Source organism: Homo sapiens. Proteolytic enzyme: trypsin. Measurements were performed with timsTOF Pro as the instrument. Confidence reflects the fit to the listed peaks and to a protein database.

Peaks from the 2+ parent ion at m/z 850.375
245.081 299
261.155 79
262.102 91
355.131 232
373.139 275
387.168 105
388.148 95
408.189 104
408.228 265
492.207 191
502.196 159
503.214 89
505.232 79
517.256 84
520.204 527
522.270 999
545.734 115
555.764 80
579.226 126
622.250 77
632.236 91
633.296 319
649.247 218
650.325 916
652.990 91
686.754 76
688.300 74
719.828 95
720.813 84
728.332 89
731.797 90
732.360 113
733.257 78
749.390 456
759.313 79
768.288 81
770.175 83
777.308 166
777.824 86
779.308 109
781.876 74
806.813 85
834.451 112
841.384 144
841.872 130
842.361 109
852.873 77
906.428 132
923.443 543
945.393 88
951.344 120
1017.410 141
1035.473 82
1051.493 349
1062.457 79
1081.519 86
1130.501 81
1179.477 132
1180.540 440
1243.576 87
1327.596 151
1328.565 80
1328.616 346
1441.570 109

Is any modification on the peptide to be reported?
Yes, it is modified: propionamide on C7.

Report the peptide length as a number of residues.
It contains 13 residues.

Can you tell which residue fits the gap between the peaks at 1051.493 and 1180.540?
Delta = 129.047; match: glutamate (E) (residue mass 129.043).

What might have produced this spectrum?
1. DEQFEQC[Propionamide]VQNFNK (high)

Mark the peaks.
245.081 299 b2+
261.155 79 y2+
262.102 91 ?
355.131 232 b3-H2O+
373.139 275 b3+
387.168 105 ?
388.148 95 ?
408.189 104 ?
408.228 265 y3+
492.207 191 a4+
502.196 159 b4-H2O+
503.214 89 ?
505.232 79 y4-NH3+
517.256 84 ?
520.204 527 b4+
522.270 999 y4+
545.734 115 ?
555.764 80 ?
579.226 126 internal FEQC[Propionamide]
622.250 77 ?
632.236 91 ?
633.296 319 y5-NH3+
649.247 218 b5+
650.325 916 y5+
652.990 91 ?
686.754 76 ?
688.300 74 ?
719.828 95 y11-NH3++
720.813 84 ?
728.332 89 y11++
731.797 90 ?
732.360 113 y6-NH3+
733.257 78 ?
749.390 456 y6+
759.313 79 ?
768.288 81 ?
770.175 83 ?
777.308 166 b6+
777.824 86 ?
779.308 109 ?
781.876 74 ?
806.813 85 ?
834.451 112 ?
841.384 144 prec-H2O++
841.872 130 prec-NH3++
842.361 109 ?
852.873 77 ?
906.428 132 y7-NH3+
923.443 543 y7+
945.393 88 ?
951.344 120 b7+
1017.410 141 ?
1035.473 82 ?
1051.493 349 y8+
1062.457 79 ?
1081.519 86 ?
1130.501 81 ?
1179.477 132 ?
1180.540 440 y9+
1243.576 87 ?
1327.596 151 y10+
1328.565 80 ?
1328.616 346 ?
1441.570 109 ?